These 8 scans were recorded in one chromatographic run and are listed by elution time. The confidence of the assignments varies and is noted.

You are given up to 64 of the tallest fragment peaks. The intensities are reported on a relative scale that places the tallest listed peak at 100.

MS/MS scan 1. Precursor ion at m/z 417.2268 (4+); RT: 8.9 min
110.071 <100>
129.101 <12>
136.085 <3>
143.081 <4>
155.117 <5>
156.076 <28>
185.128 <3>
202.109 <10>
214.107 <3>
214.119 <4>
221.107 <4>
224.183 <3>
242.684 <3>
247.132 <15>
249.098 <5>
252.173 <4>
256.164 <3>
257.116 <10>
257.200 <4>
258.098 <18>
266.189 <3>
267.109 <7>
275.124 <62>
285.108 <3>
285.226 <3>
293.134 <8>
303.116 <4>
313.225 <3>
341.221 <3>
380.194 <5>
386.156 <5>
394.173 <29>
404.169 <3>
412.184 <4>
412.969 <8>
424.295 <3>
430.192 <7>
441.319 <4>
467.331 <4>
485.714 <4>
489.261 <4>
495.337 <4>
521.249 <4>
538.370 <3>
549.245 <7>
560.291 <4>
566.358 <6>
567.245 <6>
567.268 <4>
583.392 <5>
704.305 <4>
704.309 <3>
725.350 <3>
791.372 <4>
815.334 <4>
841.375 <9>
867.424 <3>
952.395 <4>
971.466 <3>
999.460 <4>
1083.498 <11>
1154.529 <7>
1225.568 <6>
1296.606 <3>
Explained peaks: nothing assigned
Best match: unassigned

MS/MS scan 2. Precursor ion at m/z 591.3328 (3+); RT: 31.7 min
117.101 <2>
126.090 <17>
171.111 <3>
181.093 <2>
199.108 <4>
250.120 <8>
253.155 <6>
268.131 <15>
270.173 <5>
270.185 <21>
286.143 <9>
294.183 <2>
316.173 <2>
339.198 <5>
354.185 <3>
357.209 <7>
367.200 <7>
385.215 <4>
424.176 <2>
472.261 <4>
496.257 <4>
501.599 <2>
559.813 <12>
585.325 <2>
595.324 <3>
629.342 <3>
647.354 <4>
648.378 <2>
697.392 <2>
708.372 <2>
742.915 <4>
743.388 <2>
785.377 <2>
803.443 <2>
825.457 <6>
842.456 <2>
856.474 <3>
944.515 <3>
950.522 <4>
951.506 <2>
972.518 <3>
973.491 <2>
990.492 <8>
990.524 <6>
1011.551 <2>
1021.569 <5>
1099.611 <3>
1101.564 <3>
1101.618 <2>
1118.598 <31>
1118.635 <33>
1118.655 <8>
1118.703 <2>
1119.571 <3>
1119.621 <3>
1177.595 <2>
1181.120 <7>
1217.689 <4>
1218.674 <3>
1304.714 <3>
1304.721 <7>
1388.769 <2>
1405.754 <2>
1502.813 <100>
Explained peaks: nothing assigned
Best match: no confident match

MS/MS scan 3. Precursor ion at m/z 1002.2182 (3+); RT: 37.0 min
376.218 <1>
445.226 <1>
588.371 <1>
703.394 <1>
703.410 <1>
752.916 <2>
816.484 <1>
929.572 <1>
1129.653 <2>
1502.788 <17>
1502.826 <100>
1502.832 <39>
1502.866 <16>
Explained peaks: nothing assigned
Best match: unidentified

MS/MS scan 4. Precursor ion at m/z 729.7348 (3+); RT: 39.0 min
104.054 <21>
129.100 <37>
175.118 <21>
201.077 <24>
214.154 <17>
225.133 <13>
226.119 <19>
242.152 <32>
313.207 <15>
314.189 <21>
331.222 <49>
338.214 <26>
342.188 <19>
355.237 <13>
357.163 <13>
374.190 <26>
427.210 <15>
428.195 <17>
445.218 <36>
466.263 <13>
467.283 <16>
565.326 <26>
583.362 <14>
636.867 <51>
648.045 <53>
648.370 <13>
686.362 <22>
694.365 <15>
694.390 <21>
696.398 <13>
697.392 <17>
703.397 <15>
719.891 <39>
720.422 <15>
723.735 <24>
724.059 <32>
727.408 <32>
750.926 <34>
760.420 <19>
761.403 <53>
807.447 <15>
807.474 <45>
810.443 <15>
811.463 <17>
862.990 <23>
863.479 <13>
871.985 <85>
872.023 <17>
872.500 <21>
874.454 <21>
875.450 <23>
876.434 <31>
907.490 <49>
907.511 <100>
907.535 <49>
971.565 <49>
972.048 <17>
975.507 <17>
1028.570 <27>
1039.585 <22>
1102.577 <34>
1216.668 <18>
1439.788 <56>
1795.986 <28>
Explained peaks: 175.12 (y1); 331.22 (y2); 703.40 (y6); 636.87 (y11²⁺); 694.39 (y12²⁺); 750.93 (y13²⁺); 807.47 (y14²⁺); 871.99 (y15²⁺); 907.51 (y16²⁺); 971.57 (y17²⁺); 648.05 (y17³⁺); 1028.57 (y18²⁺); 374.19 (b3); 445.22 (b4); 313.21 (y2-H2O); 314.19 (y2-NH3); 686.36 (y6-NH3); 862.99 (y15-H2O²⁺); 863.48 (y15-NH3²⁺); 1795.99 (y16-H2O); 357.16 (b3-NH3); 427.21 (b4-H2O); 428.20 (b4-NH3); 723.74 (precursor-H2O³⁺); 724.06 (precursor-NH3³⁺); 104.05 (Imm-M)
Best match: MNKAELIDVLTQKLGSDRR
P(correct): 0.99

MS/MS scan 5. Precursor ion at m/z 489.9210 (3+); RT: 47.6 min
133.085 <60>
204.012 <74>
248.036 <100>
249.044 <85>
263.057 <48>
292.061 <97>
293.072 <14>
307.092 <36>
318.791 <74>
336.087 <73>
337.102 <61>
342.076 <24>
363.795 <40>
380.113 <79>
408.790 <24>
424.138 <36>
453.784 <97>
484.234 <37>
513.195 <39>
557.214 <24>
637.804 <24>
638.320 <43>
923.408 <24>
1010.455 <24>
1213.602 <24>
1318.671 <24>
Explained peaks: nothing assigned
Best match: no confident match

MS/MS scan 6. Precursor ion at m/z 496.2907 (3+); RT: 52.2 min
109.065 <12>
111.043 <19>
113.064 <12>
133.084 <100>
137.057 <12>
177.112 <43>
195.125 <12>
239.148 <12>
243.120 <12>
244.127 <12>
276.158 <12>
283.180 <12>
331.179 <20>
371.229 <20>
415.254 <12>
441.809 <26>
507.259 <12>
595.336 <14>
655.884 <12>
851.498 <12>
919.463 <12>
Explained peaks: nothing assigned
Best match: unassigned

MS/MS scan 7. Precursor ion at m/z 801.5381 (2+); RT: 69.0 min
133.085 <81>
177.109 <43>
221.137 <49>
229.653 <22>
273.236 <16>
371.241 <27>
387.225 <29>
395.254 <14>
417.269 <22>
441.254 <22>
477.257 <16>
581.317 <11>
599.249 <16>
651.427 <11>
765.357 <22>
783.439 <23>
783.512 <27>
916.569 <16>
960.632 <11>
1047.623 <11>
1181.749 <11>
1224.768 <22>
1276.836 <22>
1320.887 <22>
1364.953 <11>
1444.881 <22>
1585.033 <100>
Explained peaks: nothing assigned
Best match: unidentified

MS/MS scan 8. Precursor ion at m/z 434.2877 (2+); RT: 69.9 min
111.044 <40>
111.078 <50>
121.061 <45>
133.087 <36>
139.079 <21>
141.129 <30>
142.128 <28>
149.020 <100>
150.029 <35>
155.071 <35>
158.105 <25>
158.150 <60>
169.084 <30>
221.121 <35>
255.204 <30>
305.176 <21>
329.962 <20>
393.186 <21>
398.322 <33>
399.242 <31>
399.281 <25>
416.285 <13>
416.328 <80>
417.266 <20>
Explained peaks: nothing assigned
Best match: not identified

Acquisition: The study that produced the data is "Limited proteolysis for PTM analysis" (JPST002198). The protease used was trypsin. The experiment used TripleTOF 5600 as its mass spectrometer.